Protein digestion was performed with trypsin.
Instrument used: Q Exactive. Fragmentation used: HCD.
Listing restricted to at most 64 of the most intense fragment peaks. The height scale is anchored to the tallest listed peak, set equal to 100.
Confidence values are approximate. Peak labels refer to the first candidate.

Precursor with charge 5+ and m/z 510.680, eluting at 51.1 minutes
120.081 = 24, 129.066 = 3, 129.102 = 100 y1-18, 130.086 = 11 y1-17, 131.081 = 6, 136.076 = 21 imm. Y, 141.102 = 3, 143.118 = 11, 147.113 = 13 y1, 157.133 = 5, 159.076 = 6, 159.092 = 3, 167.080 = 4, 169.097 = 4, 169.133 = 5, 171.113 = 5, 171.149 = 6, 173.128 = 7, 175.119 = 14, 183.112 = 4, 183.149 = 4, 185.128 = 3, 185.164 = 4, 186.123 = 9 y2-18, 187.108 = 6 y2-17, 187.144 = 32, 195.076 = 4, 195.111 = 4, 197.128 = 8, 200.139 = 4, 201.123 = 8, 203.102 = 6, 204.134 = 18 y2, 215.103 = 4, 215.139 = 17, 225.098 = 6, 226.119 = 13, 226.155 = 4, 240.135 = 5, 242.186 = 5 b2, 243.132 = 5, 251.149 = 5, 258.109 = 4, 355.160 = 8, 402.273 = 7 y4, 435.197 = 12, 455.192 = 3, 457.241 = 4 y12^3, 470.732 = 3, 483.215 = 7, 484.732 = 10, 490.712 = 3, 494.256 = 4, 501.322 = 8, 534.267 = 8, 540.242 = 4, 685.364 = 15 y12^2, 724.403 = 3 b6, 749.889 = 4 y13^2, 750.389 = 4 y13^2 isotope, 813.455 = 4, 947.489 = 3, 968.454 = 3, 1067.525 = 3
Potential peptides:
* IKPQEQLTLEPYERDHAVVVGK | 90%
Mods: none
Theoretical neutral mass: 2548.3649 Da
Explained intensity: 40%
Measured neutral mass: 2548.364 Da